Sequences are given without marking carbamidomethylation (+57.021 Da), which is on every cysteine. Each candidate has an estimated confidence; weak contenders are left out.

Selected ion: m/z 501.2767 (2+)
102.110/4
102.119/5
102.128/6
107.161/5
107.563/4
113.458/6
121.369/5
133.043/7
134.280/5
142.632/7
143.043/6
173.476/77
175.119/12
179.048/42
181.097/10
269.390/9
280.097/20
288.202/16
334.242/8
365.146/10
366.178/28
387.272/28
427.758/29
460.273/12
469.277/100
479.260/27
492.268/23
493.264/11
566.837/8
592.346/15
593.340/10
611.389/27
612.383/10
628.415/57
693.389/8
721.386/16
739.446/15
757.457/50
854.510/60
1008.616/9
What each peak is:
  175.119 y1
  288.202 y2
  387.272 y3
  628.415 y5
  757.457 y6
  854.510 y7
  427.758 y7²⁺
  611.389 y5-NH3
  739.446 y6-H2O
  181.097 b2-CH4SO
  469.277 precursor-CH4SO²⁺
  492.268 precursor-H2O²⁺
Sequence: M(+15.99)PEQLVLR
Probability correct: 99%
Molecular formula: C43H76N12O13S
Calculated monoisotopic mass: 1000.5376 Da
Precursor mass error: +1.3 ppm
Explained intensity: 53%
Bond coverage: 6 of 7
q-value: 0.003
Protein: RACK1 Cpc2 (cpc2, B6K8C2)
Neutral mass: 1000.539 Da
Stretches of unproven order: Q4-L5

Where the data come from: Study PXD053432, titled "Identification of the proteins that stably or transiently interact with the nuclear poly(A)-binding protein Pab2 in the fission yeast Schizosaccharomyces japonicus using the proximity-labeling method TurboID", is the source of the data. Sampled organism(s): Schizosaccharomyces japonicus. The sample: material: vegetative cells; genotype: parental strain (untagged); treatment: no bait (parental control); extract: streptavidin enrichment of biotinylated proteins. The peptides come from proteins digested with trypsin. Instrument: Orbitrap Fusion, HCD.